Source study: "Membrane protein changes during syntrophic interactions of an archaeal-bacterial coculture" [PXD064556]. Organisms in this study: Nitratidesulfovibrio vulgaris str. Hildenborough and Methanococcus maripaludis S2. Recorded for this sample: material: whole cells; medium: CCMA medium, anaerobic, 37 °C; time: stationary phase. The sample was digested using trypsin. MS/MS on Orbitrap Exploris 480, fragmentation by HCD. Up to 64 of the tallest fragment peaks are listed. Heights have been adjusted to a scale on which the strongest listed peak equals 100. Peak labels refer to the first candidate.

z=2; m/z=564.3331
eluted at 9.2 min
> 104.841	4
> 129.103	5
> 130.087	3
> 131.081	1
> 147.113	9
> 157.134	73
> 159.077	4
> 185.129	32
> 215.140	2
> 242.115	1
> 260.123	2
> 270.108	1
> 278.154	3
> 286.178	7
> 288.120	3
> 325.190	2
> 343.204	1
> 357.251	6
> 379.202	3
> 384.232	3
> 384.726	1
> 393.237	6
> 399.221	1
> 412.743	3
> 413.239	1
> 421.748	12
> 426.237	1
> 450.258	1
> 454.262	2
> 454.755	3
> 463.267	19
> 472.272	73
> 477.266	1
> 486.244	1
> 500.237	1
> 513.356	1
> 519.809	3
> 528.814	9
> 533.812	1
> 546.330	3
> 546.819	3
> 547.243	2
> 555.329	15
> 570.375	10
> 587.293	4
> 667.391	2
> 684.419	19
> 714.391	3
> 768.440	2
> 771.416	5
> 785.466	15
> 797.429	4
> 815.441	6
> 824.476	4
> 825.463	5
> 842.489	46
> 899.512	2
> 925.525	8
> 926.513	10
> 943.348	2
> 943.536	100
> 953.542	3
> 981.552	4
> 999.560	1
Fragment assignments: [(147.113, "y1"), (357.251, "y3"), (513.356, "y4"), (570.375, "y5"), (684.419, "y6"), (785.466, "y7"), (393.237, "y7^2+"), (842.489, "y8"), (421.748, "y8^2+"), (943.536, "y9"), (472.272, "y9^2+"), (528.814, "y10^2+"), (185.129, "b2"), (286.178, "b3"), (771.416, "b8"), (981.552, "b10"), (129.103, "y1-18"), (130.087, "y1-17"), (667.391, "y6-17"), (768.440, "y7-17"), (384.232, "y7-18^2+"), (384.726, "y7-17^2+"), (824.476, "y8-18"), (825.463, "y8-17"), (412.743, "y8-18^2+"), (413.239, "y8-17^2+"), (925.525, "y9-18"), (926.513, "y9-17"), (463.267, "y9-18^2+"), (519.809, "y10-18^2+"), (325.190, "b4-18"), (426.237, "b5-18"), (157.134, "a2"), (555.329, "precursor-18^2+"), (131.081, "int TG-28"), (159.077, "int TG"), (215.140, "int IT"), (242.115, "int TGT-18"), (260.123, "int TGT")]
Assignment: AITGTNGRPLK 99%
Mods: none | Formula: C48H86N16O15 | Monoisotopic mass: 1126.6459 Da | Share of listed intensity explained: 90% | Bond coverage: 9 of 10 | From protein: DNA-directed RNA polymerase subunit beta' (rpoC, Q727C6) | Residues: 321-331 | Residues whose order the peaks leave open: P9-L10